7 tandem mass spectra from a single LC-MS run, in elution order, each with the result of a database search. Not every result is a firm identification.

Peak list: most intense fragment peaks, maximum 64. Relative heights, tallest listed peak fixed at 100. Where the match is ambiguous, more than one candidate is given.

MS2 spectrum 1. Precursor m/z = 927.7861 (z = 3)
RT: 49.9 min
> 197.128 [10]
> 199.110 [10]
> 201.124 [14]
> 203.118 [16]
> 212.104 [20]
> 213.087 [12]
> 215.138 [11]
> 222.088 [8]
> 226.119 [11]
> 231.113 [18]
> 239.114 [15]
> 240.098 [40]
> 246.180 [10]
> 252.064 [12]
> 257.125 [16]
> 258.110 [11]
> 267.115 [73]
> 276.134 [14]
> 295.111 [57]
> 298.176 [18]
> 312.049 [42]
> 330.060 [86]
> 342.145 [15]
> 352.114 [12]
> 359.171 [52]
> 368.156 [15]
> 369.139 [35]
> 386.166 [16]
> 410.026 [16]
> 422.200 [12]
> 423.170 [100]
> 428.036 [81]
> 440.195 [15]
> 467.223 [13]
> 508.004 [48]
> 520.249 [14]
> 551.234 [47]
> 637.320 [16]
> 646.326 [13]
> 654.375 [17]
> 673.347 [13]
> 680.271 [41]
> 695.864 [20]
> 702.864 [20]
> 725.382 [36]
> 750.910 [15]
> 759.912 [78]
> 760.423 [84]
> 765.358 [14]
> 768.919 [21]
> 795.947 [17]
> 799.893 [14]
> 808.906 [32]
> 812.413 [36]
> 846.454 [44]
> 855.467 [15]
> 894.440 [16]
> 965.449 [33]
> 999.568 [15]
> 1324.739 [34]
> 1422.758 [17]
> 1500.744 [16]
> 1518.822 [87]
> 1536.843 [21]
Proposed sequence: M[Oxidation]FQQEVTIT[Phospho]APN[Deamidated]GLHTRPAAQFVK (0.40)
Observed mass: 2780.336 Da
Peak labels: {"197.128": "y3 2+", "231.113": "b2-CH4SO", "246.180": "y2", "267.115": "a2", "295.111": "b2", "359.171": "b3-CH4SO", "368.156": "QQE-H2O internal", "386.166": "QQE internal", "423.170": "b3", "520.249": "PN[Deamidated]GLH internal", "551.234": "b4", "654.375": "y12-NH3 2+", "680.271": "b5", "759.912": "y14-H2O 2+", "760.423": "y7", "768.919": "y14 2+", "999.568": "y9-H2O", "1324.739": "y12", "1422.758": "y13-NH3", "1518.822": "y14-H2O", "1536.843": "y14"}

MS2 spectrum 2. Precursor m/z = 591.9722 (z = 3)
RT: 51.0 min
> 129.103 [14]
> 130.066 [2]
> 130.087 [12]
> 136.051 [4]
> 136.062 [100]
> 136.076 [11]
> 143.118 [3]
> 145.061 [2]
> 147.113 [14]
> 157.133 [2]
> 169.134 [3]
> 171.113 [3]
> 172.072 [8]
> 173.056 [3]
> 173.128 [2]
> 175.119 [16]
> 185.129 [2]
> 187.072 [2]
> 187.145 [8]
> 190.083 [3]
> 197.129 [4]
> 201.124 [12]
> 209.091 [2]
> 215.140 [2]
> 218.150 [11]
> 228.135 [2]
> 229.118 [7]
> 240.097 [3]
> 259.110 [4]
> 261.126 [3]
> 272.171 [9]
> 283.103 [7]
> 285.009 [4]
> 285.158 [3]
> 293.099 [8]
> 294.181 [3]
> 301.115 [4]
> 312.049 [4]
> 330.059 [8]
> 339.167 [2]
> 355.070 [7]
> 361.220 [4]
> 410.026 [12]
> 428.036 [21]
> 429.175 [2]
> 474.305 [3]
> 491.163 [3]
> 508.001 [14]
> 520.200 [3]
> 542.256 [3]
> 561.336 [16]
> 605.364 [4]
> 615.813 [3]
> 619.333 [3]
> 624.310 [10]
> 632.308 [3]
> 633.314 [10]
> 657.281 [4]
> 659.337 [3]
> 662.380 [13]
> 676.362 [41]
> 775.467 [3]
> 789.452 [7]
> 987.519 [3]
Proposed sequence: N[Deamidated]GQQLDLNTLGNSSLAK (0.95)
Precursor error: +2.4 ppm
Share of listed intensity explained: 29%
Observed mass: 1772.895 Da
Peak labels: {"129.103": "y1-H2O", "130.087": "y1-NH3", "145.061": "a2", "147.113": "y1", "173.056": "b2", "201.124": "y2-NH3", "218.150": "y2", "283.103": "b3-H2O", "285.158": "LGN internal", "301.115": "b3", "429.175": "b4", "542.256": "b5", "619.333": "y6", "657.281": "b6", "659.337": "y7-NH3", "676.362": "y7", "789.452": "y8", "987.519": "y10-NH3"}

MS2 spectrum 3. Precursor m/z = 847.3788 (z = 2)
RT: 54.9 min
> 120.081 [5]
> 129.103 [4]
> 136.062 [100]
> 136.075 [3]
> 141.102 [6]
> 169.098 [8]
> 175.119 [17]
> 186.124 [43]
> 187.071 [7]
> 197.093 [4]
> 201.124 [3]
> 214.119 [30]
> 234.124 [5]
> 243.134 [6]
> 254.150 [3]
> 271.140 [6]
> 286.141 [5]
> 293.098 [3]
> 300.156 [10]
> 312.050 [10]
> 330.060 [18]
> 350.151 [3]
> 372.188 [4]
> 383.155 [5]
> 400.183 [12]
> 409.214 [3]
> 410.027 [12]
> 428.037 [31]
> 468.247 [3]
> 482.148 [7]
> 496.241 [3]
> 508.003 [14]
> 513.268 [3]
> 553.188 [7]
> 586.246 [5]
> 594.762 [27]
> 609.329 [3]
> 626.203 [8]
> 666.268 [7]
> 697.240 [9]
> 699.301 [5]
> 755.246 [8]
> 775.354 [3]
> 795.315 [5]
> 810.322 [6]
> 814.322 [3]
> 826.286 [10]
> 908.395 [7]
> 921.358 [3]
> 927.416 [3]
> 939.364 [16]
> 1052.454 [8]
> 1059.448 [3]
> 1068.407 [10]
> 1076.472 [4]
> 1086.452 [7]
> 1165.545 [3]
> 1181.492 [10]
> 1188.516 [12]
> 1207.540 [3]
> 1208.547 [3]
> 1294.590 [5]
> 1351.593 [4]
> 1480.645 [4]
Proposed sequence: NVGEILELAGC[Glutathione]DR (0.85)
Precursor error: -1.0 ppm
Share of listed intensity explained: 35%
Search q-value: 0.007
Observed mass: 1692.743 Da
Peak labels: {"175.119": "y1", "186.124": "a2", "197.093": "b2-NH3", "214.119": "b2", "271.140": "b3", "286.141": "VGE internal", "300.156": "GEI internal", "372.188": "a4", "383.155": "b4-NH3", "400.183": "b4", "496.241": "b5-NH3", "513.268": "b5", "609.329": "b6-NH3", "755.246": "y4", "826.286": "y5", "921.358": "y6-H2O", "939.364": "y6", "1068.407": "y7", "1181.492": "y8", "1294.590": "y9", "1480.645": "y11"}

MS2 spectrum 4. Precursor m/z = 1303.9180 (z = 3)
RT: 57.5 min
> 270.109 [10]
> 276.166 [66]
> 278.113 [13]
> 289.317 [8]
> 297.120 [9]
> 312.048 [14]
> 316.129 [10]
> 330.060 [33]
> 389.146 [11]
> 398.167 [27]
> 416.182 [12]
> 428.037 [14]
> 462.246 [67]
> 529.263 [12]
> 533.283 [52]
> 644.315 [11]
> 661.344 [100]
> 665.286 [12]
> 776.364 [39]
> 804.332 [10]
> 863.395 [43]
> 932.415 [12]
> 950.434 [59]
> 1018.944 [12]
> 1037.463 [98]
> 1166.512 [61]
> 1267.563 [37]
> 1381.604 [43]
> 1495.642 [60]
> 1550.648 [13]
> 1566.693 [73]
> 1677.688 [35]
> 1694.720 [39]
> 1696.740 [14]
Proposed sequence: GETQINDM[Oxidation]LTGYGQWEYNVQANNTESSSDQAWTR (0.90)
Precursor error: +12.8 ppm
Share of listed intensity explained: 87%
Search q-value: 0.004
Observed mass: 3908.732 Da
Peak labels: {"270.109": "b3-H2O", "276.166": "y2", "278.113": "YN internal", "316.129": "WE internal", "398.167": "b4-H2O", "416.182": "b4", "462.246": "y3", "529.263": "b5", "533.283": "y4", "644.315": "y5-NH3", "661.344": "y5", "776.364": "y6", "863.395": "y7", "932.415": "y8-H2O", "950.434": "y8", "1037.463": "y9", "1166.512": "y10", "1267.563": "y11", "1381.604": "y12", "1495.642": "y13", "1566.693": "y14", "1677.688": "y15-NH3", "1694.720": "y15"}

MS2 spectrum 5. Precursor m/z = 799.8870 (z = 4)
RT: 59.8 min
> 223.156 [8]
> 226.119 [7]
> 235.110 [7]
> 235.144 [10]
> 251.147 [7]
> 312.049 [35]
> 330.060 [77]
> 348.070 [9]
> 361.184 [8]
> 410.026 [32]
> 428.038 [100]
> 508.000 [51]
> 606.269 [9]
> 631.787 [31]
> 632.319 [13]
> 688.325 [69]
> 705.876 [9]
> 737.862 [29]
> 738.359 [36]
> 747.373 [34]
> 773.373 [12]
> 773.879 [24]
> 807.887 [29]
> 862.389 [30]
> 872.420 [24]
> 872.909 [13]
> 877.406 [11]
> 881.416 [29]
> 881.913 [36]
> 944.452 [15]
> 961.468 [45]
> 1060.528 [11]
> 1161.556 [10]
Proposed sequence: RGTSVFSGHM[Oxidation]GELVASELC[Carbamidomethyl]TVVDDGTIADR selected as M+1 (0.90)
Share of listed intensity explained: 56%
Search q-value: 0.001
Observed mass: 3195.519 Da (M+1 peak)
Peak labels: {"235.110": "FS internal", "251.147": "b5 2+", "361.184": "y3", "631.787": "b12 2+", "688.325": "b13 2+", "737.862": "b14 2+", "738.359": "b14 2+ isotope", "747.373": "y7", "773.373": "b15 2+", "773.879": "b15 2+ isotope", "807.887": "b16-H2O 2+", "862.389": "y8", "872.420": "b17-H2O 2+", "872.909": "b17-NH3 2+", "881.416": "b17 2+", "881.913": "b17 2+ isotope", "961.468": "y9", "1060.528": "y10", "1161.556": "y11"}

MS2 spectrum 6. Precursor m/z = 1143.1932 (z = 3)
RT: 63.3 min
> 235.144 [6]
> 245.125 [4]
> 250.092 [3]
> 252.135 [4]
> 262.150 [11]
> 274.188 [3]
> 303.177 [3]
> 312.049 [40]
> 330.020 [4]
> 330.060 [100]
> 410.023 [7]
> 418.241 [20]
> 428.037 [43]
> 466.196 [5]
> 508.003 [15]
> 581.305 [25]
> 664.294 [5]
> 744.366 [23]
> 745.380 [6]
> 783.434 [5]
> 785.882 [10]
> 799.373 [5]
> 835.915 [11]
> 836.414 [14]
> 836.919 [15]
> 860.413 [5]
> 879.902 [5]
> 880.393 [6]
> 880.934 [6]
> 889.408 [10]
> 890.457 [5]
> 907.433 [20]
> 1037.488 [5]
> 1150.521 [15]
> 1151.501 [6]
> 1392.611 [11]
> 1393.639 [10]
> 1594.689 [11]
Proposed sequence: YTN[Deamidated]GNLTLTPGIGVEWNSDNQNEYYYGVSR selected as M+2 (0.75); alternatively YTNGN[Deamidated]LTLTPGIGVEWNSDNQNEYYYGVSR selected as M+2 (0.10)
Observed mass: 3426.558 Da (M+2 peak)
Peak labels for the first candidate: {"245.125": "y2-NH3", "262.150": "y2", "418.241": "y4", "581.305": "y5", "664.294": "b6", "744.366": "y6", "860.413": "b8-H2O", "889.408": "y7-H2O", "907.433": "y7", "1150.521": "y9", "1392.611": "y11", "1594.689": "y13"}

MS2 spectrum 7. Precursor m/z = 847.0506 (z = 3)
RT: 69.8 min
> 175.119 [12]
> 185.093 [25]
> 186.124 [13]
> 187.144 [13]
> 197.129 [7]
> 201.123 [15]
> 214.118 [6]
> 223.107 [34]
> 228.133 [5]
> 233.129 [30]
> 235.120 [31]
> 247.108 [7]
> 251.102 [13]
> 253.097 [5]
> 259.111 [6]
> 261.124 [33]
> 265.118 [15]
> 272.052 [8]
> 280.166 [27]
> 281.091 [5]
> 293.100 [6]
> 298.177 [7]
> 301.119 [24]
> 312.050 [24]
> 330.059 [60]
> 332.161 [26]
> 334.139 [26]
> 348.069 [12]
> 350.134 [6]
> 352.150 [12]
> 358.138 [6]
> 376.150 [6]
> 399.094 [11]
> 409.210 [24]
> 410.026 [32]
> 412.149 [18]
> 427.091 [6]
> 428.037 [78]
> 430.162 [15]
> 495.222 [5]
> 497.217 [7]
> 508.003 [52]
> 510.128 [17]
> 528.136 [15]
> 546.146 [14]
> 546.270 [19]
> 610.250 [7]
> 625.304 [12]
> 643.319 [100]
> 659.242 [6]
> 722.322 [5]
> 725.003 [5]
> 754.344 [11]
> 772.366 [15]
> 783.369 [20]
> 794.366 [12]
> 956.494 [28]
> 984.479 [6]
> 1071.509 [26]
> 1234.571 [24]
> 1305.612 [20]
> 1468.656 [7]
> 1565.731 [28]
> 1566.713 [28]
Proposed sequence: MSYTLPS[Phospho]LPYAYDALEPHFDK selected as M+1 (0.35); alternatively MSYT[Phospho]LPSLPYAYDALEPHFDK selected as M+1 (0.30); alternatively MS[Phospho]YTLPSLPYAYDALEPHFDK selected as M+1 (0.20); alternatively MSY[Phospho]TLPSLPYAYDALEPHFDK selected as M+1 (0.10)
Localization is not certain.
Observed mass: 2538.130 Da (M+1 peak)
Peak labels for the first candidate: {"332.161": "PYA internal", "334.139": "SYT-H2O internal", "350.134": "AYD internal", "352.150": "SYT internal", "409.210": "y3", "495.222": "PYAY internal", "497.217": "PHFD internal", "546.270": "y4", "610.250": "PYAYD internal", "625.304": "y5-H2O", "643.319": "y5", "754.344": "y6-H2O", "772.366": "y6", "783.369": "y13 2+", "956.494": "y8", "1071.509": "y9", "1234.571": "y10", "1305.612": "y11", "1468.656": "y12", "1565.731": "y13"}

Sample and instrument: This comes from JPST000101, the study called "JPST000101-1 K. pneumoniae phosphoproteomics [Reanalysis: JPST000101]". The analysed material came from Klebsiella pneumoniae. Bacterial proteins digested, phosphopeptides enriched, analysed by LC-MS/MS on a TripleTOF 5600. Conditions of this sample: extract: phosphopeptide enrichment. Digestion enzyme: trypsin. Spectrometer: TripleTOF 5600.